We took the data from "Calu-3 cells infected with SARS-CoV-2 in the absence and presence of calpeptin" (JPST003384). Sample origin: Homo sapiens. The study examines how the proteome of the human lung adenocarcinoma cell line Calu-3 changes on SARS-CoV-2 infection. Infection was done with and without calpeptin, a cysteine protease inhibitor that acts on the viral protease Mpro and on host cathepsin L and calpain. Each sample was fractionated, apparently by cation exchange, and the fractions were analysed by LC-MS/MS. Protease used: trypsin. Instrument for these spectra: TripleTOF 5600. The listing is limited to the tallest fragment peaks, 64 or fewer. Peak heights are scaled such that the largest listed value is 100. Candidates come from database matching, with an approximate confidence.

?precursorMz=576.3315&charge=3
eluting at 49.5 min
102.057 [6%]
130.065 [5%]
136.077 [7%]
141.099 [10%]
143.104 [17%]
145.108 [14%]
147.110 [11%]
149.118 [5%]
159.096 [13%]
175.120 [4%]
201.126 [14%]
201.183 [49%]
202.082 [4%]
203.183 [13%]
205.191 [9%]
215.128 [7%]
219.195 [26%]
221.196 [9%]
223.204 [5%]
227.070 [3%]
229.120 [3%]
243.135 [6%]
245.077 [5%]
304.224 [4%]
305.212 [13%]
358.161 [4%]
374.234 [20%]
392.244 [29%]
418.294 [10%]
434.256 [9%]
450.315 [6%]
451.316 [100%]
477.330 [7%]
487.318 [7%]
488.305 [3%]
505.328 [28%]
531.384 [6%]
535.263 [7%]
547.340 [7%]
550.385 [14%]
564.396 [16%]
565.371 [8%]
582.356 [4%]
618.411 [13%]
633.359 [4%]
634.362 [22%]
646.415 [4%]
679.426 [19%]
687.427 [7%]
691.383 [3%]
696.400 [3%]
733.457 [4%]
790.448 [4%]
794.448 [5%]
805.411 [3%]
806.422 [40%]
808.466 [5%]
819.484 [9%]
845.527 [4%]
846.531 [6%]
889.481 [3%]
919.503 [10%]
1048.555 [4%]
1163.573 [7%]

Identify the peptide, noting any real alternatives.
1. (+304.21)-SLEGDLEDLK(+304.21) (90%)

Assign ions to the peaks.
m/z 243.135: int(LE)
m/z 245.077: int(ED)
m/z 305.212: intact tag
m/z 358.161: int(DLE)
m/z 392.244: b1
m/z 451.316: y1
m/z 477.330: a2
m/z 487.318: b2-H2O
m/z 505.328: b2
m/z 564.396: y2
m/z 634.362: b3
m/z 679.426: y3
m/z 691.383: b4
m/z 790.448: y4-H2O
m/z 806.422: b5
m/z 808.466: y4
m/z 919.503: b6
m/z 1048.555: b7
m/z 1163.573: b8

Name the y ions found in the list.
y1, y2, y3 and y4.